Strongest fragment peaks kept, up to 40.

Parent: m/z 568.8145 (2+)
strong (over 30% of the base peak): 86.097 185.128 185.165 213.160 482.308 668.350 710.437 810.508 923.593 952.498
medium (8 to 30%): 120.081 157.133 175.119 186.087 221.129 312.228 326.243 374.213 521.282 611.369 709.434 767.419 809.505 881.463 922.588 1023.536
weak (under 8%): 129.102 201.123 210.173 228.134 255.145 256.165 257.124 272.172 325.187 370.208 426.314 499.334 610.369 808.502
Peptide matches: {"LAANVFFAQR": "high, 99%"}
Elemental formula: C53H81N15O13
Monoisotopic mass: 1135.6138 Da
Share of listed intensity explained: 44%
Bonds covered: 8 of 9
Residues the ladder does not order: A8-Q9
Labelled peaks:
86.097: imm(L/I)
120.081: imm(F)
157.133: a2
175.119: y1
185.128: b2
186.087: internal AN
256.165: b3
257.124: internal AAN
370.208: b4
374.213: y3
521.282: y4
668.350: y5
767.419: y6
881.463: y7
952.498: y8
1023.536: y9

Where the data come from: Species of origin: Candidatus Nitrosocaldus cavascurensis. Experimental condition: material: cell membrane fraction; medium: freshwater medium with 1 mM ammonium chloride and 1 mM pyruvate; setting: bioreactor batch culture at 68 °C, pH 7.0; extract: n-dodecyl-beta-D-maltoside solubilized membrane proteins, blue-native PAGE gel bands. The enzyme used for digestion was trypsin. Analysis was carried out on Q Exactive HF. The peak lists were processed by MaxQuant, which moves fragments of known charge to their 1+ m/z.